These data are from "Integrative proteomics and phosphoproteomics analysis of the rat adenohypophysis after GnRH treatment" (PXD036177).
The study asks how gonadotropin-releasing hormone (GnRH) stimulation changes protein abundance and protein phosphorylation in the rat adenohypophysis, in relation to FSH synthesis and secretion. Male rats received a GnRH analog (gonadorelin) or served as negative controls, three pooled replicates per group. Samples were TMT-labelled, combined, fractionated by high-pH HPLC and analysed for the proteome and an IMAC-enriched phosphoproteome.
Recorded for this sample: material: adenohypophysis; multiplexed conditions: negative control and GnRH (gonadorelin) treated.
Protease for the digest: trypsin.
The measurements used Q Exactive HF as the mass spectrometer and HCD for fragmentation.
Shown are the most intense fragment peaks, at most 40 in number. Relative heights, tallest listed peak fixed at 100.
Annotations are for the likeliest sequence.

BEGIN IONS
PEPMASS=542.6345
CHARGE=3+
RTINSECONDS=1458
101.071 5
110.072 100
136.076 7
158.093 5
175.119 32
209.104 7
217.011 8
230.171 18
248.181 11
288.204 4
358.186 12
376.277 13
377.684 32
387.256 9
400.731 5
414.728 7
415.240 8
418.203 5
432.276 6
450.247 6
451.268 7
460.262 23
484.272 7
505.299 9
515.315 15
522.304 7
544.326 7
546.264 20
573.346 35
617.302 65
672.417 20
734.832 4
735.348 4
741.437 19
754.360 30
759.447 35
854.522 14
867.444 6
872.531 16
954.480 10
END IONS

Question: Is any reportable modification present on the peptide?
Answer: Yes, it has a TMT 6/10/11-plex tag on the N-terminus.

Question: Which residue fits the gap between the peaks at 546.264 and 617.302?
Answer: The two peaks differ by 71.038; this matches alanine (A), residue mass 71.037.

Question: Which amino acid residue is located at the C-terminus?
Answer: Arginine, R.

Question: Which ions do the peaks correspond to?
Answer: {"immonium H": 110.072, "y(5)": 617.302, "b(3)": 573.346, "b(5)": 759.447, "y(1)": 175.119, "y(6)++": 377.684, "y(6)": 754.360, "b(2)": 460.262, "y(4)": 546.264, "b(4)": 672.417, "b(5)-H2O": 741.437, "intact tag": 230.171, "b(6)": 872.531, "b(6)-H2O": 854.522, "y(8)": 954.480, "b(7)++": 505.299, "HA internal": 209.104, "y(7)": 867.444, "LHAQ internal": 450.247, "y(3)": 418.203, "immonium Q": 101.071, "y(1)-NH3": 158.093}

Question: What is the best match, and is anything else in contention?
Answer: (tmt)-TEIVSLHAQQDR, 0.99

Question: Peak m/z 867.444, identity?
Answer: Identity of m/z 867.444: y(7) - the last 7 residues (LHAQQDR), charge 1+.